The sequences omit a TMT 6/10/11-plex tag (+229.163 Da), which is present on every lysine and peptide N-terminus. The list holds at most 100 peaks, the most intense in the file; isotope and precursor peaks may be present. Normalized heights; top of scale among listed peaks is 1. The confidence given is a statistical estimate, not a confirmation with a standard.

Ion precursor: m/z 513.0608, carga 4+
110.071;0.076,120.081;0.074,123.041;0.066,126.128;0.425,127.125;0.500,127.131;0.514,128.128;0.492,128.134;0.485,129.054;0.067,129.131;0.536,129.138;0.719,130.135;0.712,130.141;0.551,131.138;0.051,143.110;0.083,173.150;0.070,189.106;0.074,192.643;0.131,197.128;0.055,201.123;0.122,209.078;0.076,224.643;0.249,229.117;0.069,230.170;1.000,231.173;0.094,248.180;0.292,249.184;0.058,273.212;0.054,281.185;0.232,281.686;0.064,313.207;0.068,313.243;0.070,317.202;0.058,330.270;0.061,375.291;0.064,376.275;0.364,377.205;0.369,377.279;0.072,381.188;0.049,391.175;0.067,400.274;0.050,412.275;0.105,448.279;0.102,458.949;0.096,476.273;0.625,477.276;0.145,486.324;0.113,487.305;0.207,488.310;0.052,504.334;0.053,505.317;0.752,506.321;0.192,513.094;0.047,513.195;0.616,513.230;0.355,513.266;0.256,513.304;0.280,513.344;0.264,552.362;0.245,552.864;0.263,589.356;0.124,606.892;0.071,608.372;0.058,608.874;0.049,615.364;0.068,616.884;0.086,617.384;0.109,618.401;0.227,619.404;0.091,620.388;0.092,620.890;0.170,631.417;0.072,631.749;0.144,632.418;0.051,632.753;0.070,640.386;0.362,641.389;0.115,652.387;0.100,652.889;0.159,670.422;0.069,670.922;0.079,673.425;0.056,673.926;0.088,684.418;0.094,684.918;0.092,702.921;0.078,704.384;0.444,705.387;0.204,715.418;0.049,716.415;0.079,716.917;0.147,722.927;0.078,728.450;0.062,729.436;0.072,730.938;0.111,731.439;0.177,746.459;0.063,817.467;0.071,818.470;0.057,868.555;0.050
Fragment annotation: 230.170 (intact tag), 505.317 (y2), 129.138 (reporter), 130.135 (reporter), 476.273 (b2), 130.141 (reporter), 129.131 (reporter), 127.131 (reporter), 127.125 (reporter), 128.128 (reporter), 128.134 (reporter), 704.384 (b4), 126.128 (reporter), 377.205 (b1), 376.275 (y1), 640.386 (b4-CH4SO), 552.864 (y5++ 13C), 552.362 (y5++), 618.401 (y3), 487.305 (y2-H2O), 705.387 (b4 13C), 506.321 (y2 13C), 731.439 (y8++ 13C), 652.889 (b7++ 13C), 477.276 (b2 13C), 589.356 (b3), 641.389 (b4-CH4SO 13C), 730.938 (y8++), 617.384 (y6++ 13C), 412.275 (b2-CH4SO), 448.279 (a2), 652.387 (b7++), 231.173 (intact tag 13C), 619.404 (y3 13C), 673.926 (y7++ 13C), 616.884 (y6++), 716.415 (b8++), 377.279 (y1 13C), 729.436 (y4-NH3), 817.467 (b5), 615.364 (internal EKQ), 746.459 (y4), 728.450 (y4-H2O), 608.372 (y6-NH3++), 818.470 (b5 13C), 673.425 (y7++), 488.310 (y2-H2O 13C), 131.138 (reporter), 715.418 (internal DLEK), 608.874 (y6-NH3++ 13C)
Call: M(+15.99)VIDLEKQIEK, probability 0.99
Modified residues: oxidation on M1
Chemical formula: C83[13C]12H164N17[15N]3O26S
Theoretical neutral mass: 2048.2160 Da
Precursor error: -0.9 ppm
Source protein: Pre-mRNA-splicing factor SYF2 (SYF2, O95926)
Position in protein: 182-192
Residues the ladder does not order: none

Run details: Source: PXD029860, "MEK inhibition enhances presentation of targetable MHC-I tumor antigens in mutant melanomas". Sampled organism(s): Homo sapiens. Experimental condition: strain: SK-MEL-28; material: melanoma cells. Proteins were proteolysed with trypsin. The mass spectrometer used was Orbitrap Exploris 480, with HCD as the fragmentation method.